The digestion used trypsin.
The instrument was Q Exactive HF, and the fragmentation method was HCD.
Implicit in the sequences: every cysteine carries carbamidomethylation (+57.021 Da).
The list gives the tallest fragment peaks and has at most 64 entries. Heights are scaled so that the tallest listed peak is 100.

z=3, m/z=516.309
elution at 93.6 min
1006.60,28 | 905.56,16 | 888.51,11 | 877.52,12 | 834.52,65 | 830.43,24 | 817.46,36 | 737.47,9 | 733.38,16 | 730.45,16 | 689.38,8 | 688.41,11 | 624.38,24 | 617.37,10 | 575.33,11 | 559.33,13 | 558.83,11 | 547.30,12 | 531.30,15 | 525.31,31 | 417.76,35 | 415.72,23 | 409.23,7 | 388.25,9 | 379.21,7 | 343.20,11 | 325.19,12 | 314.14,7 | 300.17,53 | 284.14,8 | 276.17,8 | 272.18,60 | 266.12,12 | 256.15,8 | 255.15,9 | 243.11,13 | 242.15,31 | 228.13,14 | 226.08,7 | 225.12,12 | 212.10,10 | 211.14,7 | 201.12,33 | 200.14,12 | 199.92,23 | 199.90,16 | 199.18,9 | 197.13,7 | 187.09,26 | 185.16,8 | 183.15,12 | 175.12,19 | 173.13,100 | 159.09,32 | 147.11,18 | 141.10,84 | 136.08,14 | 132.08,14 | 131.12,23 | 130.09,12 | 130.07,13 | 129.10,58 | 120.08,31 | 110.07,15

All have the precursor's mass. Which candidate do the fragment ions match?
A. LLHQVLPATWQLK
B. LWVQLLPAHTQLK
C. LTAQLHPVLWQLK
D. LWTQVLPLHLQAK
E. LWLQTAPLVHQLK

LWLQTAPLVHQLK, candidate E. Matched fragment ions of the b and y series: 2 for A, 4 for B, 2 for C, 3 for D and 10 for E.

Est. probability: 99%
Explained peaks: 147.11 [y1], 388.25 [y3], 525.31 [y4], 624.38 [y5], 737.47 [y6], 834.52 [y7], 417.76 [y7(2+)], 905.56 [y8], 1006.60 [y9], 300.17 [b2], 129.10 [y1-18], 130.09 [y1-17], 558.83 [y10-18(2+)], 272.18 [a2], 325.19 [int LQT-18], 343.20 [int LQT], 379.21 [int HQL], 575.33 [int PLVHQ], 688.41 [int PLVHQL], 110.07 [imm(H)], 159.09 [imm(W)], 559.33 [y10-18(2+) iso1]